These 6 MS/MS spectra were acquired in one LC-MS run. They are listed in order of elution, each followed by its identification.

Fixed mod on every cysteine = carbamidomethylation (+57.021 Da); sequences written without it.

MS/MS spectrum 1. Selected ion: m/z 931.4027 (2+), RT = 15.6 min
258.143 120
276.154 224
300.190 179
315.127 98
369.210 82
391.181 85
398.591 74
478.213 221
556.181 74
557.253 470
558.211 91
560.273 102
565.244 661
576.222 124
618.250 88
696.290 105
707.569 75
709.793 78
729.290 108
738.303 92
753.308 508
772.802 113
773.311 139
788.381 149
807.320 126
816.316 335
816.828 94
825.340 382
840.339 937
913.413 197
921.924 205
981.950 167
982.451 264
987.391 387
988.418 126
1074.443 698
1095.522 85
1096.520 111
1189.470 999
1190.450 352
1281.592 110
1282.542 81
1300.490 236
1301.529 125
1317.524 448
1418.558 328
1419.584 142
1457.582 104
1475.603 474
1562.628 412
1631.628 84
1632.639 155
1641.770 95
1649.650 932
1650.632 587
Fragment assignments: 1189.470 is y11; 840.339 is y8; 1649.650 is y16; 1074.443 is y10; 565.244 is y5; 753.308 is y7; 1475.603 is y14; 1317.524 is y12; 1562.628 is y15; 987.391 is y9; 825.340 is y16^2; 816.316 is y16-H2O^2; 1418.558 is y13; 1300.490 is y12-NH3; 276.154 is y2; 478.213 is y4; 300.190 is b3; 1632.639 is y16-NH3; 788.381 is b8; 773.311 is y15-NH3^2; 258.143 is y2-H2O; 772.802 is y15-H2O^2; 729.290 is y14-H2O^2; 696.290 is y6; 1457.582 is y14-H2O; 816.828 is y16-NH3^2; 738.303 is y14^2; 391.181 is y3; 1631.628 is y16-H2O; 369.210 is b4-H2O; 709.793 is y13^2
Peptide: LVSSGTQDSFSGMSSDEK (high)
Share of listed intensity explained: 71%

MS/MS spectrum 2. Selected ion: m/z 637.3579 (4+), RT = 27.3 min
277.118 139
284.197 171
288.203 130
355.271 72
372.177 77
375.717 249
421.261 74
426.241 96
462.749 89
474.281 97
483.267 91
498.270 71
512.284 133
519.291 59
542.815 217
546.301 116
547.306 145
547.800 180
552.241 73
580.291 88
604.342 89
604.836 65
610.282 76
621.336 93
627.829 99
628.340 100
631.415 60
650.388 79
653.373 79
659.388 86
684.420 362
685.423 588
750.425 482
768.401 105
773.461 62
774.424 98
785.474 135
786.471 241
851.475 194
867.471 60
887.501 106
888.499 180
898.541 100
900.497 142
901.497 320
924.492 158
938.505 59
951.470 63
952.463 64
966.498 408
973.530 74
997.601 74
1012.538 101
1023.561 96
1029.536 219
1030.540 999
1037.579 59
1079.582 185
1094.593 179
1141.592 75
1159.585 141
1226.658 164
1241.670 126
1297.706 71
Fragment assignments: 750.425 is y7; 966.498 is y9; 375.717 is y7^2; 851.475 is y8; 1079.582 is y10; 284.197 is b3; 1226.658 is y11; 1023.561 is b20-H2O^2; 426.241 is y8^2; 483.267 is y4; 653.373 is y6
Peptide: ILGVVTRPEGQVAFIDTPGIHQAK (high)
Share of listed intensity explained: 23%
Another precursor seems to contribute: LEEDTPLWLR [z=2] - 288.203 is y2; 372.177 is b3; 474.281 is y3; 684.420 is y5; 900.497 is y7; 1029.536 is y8

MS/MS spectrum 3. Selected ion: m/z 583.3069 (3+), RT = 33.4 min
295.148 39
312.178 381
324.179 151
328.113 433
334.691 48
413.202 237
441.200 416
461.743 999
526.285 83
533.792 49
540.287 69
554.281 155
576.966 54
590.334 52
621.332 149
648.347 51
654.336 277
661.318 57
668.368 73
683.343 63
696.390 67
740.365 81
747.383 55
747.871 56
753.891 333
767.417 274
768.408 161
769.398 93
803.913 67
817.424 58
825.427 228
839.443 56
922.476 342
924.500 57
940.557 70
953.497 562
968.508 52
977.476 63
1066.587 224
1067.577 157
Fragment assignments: 953.497 is y7; 328.113 is int PDD; 441.200 is int PDDI; 312.178 is y2; 753.891 is y12^2; 654.336 is y5; 767.417 is y6; 1066.587 is y8; 554.281 is int PDDII; 740.365 is int PDDIIW; 540.287 is y4; 590.334 is y9^2; 533.792 is y8^2; 295.148 is y2-NH3
Peptide: LQPDDIIWLNLDHR (very high)
Share of listed intensity explained: 49%

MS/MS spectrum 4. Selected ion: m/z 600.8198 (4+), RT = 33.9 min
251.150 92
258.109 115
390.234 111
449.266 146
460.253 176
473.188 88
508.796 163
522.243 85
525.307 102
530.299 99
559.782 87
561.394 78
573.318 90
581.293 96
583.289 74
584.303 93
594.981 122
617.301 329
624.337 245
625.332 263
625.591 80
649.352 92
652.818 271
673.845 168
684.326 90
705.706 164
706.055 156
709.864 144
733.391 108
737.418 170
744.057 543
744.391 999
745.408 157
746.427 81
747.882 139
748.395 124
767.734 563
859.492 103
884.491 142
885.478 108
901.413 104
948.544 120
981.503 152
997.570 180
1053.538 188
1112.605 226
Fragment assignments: 744.391 is y20^3 isotope; 767.734 is y21^3; 744.057 is y20^3; 625.332 is y11^2; 624.337 is y6; 1112.605 is y10; 997.570 is y9; 737.418 is y7; 705.706 is y19^3; 884.491 is y8; 258.109 is int ADA; 390.234 is y4
Peptide: VADAVARPEEIHDLFLYASGVK (high)
Share of listed intensity explained: 46%

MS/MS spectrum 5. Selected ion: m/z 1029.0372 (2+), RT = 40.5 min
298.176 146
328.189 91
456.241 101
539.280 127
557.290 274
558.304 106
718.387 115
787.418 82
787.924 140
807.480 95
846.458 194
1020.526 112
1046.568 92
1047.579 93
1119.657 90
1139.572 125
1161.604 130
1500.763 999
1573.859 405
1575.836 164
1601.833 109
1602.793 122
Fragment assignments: 1500.763 is y14; 557.290 is b5; 846.458 is y8; 1161.604 is y11; 539.280 is b5-H2O; 718.387 is y6; 1020.526 is precursor-NH3^2; 1601.833 is y15; 456.241 is b4; 1047.579 is y10 isotope; 1046.568 is y10; 328.189 is b3
Peptide: LDVQTPIEDTVGAMAELVR (high)
Share of listed intensity explained: 62%

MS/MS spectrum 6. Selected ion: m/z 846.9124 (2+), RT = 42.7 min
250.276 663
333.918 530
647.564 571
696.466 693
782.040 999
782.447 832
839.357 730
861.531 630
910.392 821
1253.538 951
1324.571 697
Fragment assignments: 1253.538 is y11; 910.392 is y8; 839.357 is y7; 1324.571 is y12
Peptide: IAALADDLAMAMEAMR (high)
Share of listed intensity explained: 39%

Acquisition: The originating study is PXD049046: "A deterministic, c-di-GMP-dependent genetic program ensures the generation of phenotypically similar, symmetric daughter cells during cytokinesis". Sample: Myxococcus xanthus. Recorded for this sample: material: cells; treatment: biotin 100 µM and cephalexin 35 µg/ml; time: 4 h; medium: 1% CTT liquid medium; extract: streptavidin enrichment of biotinylated proteins, on-bead tryptic digest. Proteins were subjected to digestion with trypsin. Run on Orbitrap Exploris 480, fragmented with HCD.